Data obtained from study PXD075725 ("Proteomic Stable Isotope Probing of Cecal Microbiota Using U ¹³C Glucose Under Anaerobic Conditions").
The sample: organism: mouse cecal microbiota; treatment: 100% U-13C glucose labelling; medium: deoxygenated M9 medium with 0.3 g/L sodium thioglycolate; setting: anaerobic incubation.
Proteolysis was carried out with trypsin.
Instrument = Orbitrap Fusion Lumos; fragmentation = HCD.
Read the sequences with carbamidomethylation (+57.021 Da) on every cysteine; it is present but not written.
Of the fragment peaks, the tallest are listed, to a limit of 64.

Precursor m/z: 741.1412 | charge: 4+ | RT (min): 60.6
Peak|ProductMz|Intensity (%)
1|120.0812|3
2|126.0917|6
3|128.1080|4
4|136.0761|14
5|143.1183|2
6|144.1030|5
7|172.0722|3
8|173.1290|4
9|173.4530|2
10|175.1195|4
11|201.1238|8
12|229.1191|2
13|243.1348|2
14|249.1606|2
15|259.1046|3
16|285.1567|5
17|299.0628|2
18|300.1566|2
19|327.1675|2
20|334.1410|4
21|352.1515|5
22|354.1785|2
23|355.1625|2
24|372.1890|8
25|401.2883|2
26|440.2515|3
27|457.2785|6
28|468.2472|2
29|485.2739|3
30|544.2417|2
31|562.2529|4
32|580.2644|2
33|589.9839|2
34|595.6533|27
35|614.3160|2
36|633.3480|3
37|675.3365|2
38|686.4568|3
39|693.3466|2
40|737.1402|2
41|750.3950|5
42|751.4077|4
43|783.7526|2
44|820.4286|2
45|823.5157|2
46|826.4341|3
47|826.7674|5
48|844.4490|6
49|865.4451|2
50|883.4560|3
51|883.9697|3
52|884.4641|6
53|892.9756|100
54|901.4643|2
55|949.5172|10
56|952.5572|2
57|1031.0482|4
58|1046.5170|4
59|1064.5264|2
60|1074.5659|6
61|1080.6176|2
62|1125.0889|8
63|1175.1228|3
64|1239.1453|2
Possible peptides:
  LSNGIEVTSYIPGEGHNLQEHSVVLIR, confident
Mods: none
Monoisotopic mass: 2960.5356 Da
Error: +0.0 ppm
Cleavages seen: 16 of 26
Order not shown by the fragments: L1-S2, N3-G4, G13-L18, S22-V24
Interpreted peaks: 892.9756 y16 2+ | 595.6533 y16 3+ | 136.0761 imm. Y | 949.5172 y17 2+ | 372.1890 b4 | 201.1238 b2 | 1125.0889 y20 2+ | 884.4641 y16-NH3 2+ | 1074.5659 y19 2+ | 844.4490 y15 2+ | 457.2785 a5 | 285.1567 int(NGI) | 352.1515 int(TSY) | 750.3950 y20 3+ | 826.7674 y22 3+ iso1 | 334.1410 int(TSY-H2O) | 173.1290 a2 | 1031.0482 y18 2+ | 1046.5170 b10-H2O | 175.1195 y1 | 883.4560 b9-H2O | 633.3480 y17 3+ | 485.2739 b5 | 883.9697 y16-H2O 2+ | 259.1046 int(SNG) | 172.0722 int(NG) | 686.4568 y6 | 826.4341 y22 3+ | 468.2472 b5-NH3 | 243.1348 int(IE) | 355.1625 b4-NH3 | 823.5157 y7 | 229.1191 int(EV) | 952.5572 y8 | 1064.5264 b10 | 300.1566 int(GIE) | 614.3160 b6 | 354.1785 b4-H2O | 1080.6176 y9 | 901.4643 b9 | 401.2883 y3 | 1239.1453 y22 2+